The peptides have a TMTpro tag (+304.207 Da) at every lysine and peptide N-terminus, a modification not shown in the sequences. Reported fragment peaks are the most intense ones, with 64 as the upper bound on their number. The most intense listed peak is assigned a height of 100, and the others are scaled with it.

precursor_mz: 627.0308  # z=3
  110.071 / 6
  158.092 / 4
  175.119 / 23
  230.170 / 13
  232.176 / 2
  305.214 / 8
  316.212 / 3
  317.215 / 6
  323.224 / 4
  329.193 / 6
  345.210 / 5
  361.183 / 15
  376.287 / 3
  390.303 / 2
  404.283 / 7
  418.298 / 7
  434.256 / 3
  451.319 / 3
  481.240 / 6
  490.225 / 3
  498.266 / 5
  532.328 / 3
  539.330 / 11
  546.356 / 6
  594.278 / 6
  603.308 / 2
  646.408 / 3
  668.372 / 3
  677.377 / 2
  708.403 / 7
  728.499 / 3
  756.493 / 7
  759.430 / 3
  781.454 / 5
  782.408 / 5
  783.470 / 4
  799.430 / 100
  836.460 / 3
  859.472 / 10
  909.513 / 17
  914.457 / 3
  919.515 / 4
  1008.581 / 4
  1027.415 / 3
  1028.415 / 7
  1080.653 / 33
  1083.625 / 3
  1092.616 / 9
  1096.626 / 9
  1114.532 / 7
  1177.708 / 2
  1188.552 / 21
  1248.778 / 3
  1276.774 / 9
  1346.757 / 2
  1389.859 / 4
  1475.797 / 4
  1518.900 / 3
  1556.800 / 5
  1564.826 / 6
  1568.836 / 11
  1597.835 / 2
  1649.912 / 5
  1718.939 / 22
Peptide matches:
1. VEKDPVLEGER (secure)
Modifications: only the fixed ones
Elemental formula: C70[13C]14H141N17[15N]4O26
Calculated mass: 1878.0708 Da
Matched intensity: 46%
Bonds covered: 9 of 10
Protein: Envoplakin (Evpl, Q9D952)
Species: Mus musculus
Precursor neutral mass: 1878.071 Da
Residues whose order the peaks leave open: G9-E10
Interpreted peaks:
  110.071 / 6 none
  158.092 / 4 y1-NH3
  175.119 / 23 y1
  230.170 / 13 none
  232.176 / 2 none
  305.214 / 8 cleaved tag
  316.212 / 3 none
  317.215 / 6 none
  323.224 / 4 none
  329.193 / 6 none
  345.210 / 5 none
  361.183 / 15 y3
  376.287 / 3 a1
  390.303 / 2 none
  404.283 / 7 b1
  418.298 / 7 none
  434.256 / 3 none
  451.319 / 3 none
  481.240 / 6 none
  490.225 / 3 y4
  498.266 / 5 none
  532.328 / 3 none
  539.330 / 11 none
  546.356 / 6 none
  594.278 / 6 none
  603.308 / 2 y5
  646.408 / 3 none
  668.372 / 3 none
  677.377 / 2 int EKD
  708.403 / 7 none
  728.499 / 3 none
  756.493 / 7 none
  759.430 / 3 none
  781.454 / 5 none
  782.408 / 5 y7-NH3
  783.470 / 4 none
  799.430 / 100 y7
  836.460 / 3 none
  859.472 / 10 none
  909.513 / 17 none
  914.457 / 3 y8
  919.515 / 4 none
  1008.581 / 4 none
  1027.415 / 3 none
  1028.415 / 7 none
  1080.653 / 33 b4
  1083.625 / 3 none
  1092.616 / 9 none
  1096.626 / 9 none
  1114.532 / 7 none
  1177.708 / 2 b5
  1188.552 / 21 none
  1248.778 / 3 a6
  1276.774 / 9 b6
  1346.757 / 2 y9
  1389.859 / 4 b7
  1475.797 / 4 y10
  1518.900 / 3 b8
  1556.800 / 5 none
  1564.826 / 6 none
  1568.836 / 11 none
  1597.835 / 2 none
  1649.912 / 5 none
  1718.939 / 22 none

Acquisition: The origin of the sample is Mus musculus. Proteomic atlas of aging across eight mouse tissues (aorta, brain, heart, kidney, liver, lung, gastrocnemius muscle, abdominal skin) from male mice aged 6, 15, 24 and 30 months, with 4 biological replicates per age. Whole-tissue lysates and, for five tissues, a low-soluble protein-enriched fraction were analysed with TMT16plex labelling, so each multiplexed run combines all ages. Digested with trypsin. The spectra were recorded on Orbitrap Fusion Lumos.